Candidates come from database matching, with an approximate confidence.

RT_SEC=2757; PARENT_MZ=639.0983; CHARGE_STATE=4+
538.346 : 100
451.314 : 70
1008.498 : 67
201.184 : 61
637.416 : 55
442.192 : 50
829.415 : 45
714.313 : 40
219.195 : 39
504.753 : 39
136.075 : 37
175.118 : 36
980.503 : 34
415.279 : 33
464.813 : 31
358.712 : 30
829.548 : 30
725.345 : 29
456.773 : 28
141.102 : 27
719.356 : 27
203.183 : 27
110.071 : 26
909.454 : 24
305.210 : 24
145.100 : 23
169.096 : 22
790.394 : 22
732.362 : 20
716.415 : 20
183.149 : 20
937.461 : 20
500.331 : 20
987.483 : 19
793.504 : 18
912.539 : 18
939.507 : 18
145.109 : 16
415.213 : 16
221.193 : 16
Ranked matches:
1. VHRPGGDAFAPAGTDPLTGVVSK(+304.21) (confidence 90%)
PTMs: an iTRAQ 8-plex tag on K23; Error: -0.5 ppm; Explained intensity: 47%; Bond coverage: 10 of 22; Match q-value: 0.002; Precursor neutral mass: 2552.364 Da
Matched peaks: y1 (451.314) | y2 (538.346) | y3 (637.416) | y5 (793.504) | b7 (719.356) | b8 (790.394) | b9 (937.461) | b10 (1008.498) | b10++ (504.753) | b15++ (725.345) | b19++ (909.454) | a10 (980.503) | internal PAGTD (442.192) | imm. H (110.071) | tag ion (305.210)

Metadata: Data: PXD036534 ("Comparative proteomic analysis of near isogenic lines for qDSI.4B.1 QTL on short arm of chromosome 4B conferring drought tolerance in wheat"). In terms of species, the sample is from Triticum aestivum. Sample conditions: strain: near-isogenic line pair qDSI.4B.1-8; material: flag leaf; time: 7 days after anthesis; fraction: 8. Digestion of the proteins employed trypsin. Run on Q Exactive HF.